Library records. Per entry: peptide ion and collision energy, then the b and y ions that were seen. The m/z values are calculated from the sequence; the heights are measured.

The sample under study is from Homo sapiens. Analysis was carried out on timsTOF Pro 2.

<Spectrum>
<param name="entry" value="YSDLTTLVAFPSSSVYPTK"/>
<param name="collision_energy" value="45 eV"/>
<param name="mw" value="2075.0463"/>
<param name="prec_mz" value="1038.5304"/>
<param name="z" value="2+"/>
<peak_mz>345.213 366.130 479.214 508.277 580.261 681.309 694.377 794.393 893.461 964.499 965.494 1111.567 1112.562 1183.599 1282.668 1496.800</peak_mz>
<i>0.632 0.828 0.479 0.442 1.000 0.684 0.191 0.828 0.628 0.512 0.595 0.642 0.619 0.330 0.358 0.391</i>
<ann>"y3+" "b3+" "b4+" "y4+" "b5+" "b6+" "y6+" "b7+" "b8+" "b9+" "y9+" "b10+" "y10+" "y11+" "y12+" "y14+"</ann>
</Spectrum>

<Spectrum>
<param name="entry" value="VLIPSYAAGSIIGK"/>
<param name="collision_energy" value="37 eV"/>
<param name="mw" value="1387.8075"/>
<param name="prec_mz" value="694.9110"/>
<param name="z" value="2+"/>
<peak_mz>213.160 326.244 430.302 574.356 645.393 673.392 716.430 879.493 966.525 1063.578</peak_mz>
<i>0.857 0.971 0.623 0.708 0.480 0.863 0.446 0.812 0.394 1.000</i>
<ann>"b2+" "b3+" "y4+" "y6+" "y7+" "b6+" "y8+" "y9+" "y10+" "y11+"</ann>
</Spectrum>

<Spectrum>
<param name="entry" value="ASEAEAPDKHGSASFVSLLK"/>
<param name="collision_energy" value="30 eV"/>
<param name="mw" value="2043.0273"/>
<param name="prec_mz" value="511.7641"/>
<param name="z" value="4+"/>
<peak_mz>260.197 288.119 359.156 460.313 547.249 559.381 573.319 656.289 694.880 706.450 743.407 778.925 793.482 843.446 864.519 878.965 899.411 943.486 1008.572 1145.631</peak_mz>
<i>1.000 0.888 0.765 0.627 0.842 0.469 0.464 0.571 0.648 0.495 0.847 0.627 0.704 0.536 0.510 0.495 0.311 0.199 0.388 0.500</i>
<ann>"y2+" "b3+" "b4+" "y4+" "b11++" "y5+" "y11++" "b7+" "y13++" "y6+" "y14++" "y15++" "y7+" "y16++" "y8+" "y17++" "b9+" "y18++" "y10+" "y11+"</ann>
</Spectrum>

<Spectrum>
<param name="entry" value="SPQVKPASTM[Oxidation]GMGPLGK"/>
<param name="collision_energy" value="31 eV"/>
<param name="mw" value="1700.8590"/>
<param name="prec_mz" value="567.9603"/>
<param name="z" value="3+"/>
<peak_mz>236.150 313.151 317.218 354.706 403.699 412.219 414.271 448.745 454.222 471.293 497.738 522.263 540.314 550.774 581.783 602.333 637.367 645.831 659.354 693.331 695.365 708.404 759.394 795.436 806.390 896.484 907.438 994.470 1065.507 1162.559</peak_mz>
<i>0.359 0.790 0.451 0.444 0.621 0.261 0.531 0.290 0.461 0.395 0.300 0.367 0.295 0.313 0.790 0.367 0.323 0.738 1.000 0.464 0.628 0.161 0.220 0.500 0.269 0.292 0.346 0.192 0.251 0.331</i>
<ann>"y5++" "b3+" "y3+" "b7++" "y8++" "b4+" "y4+" "b9++" "y9++" "y5+" "y10++" "b10++" "b5+" "b11++" "y12++" "y6+" "b6+" "y13++" "y7+" "b14++" "y14++" "b7+" "y15++" "b8+" "y8+" "b9+" "y9+" "y10+" "y11+" "y12+"</ann>
</Spectrum>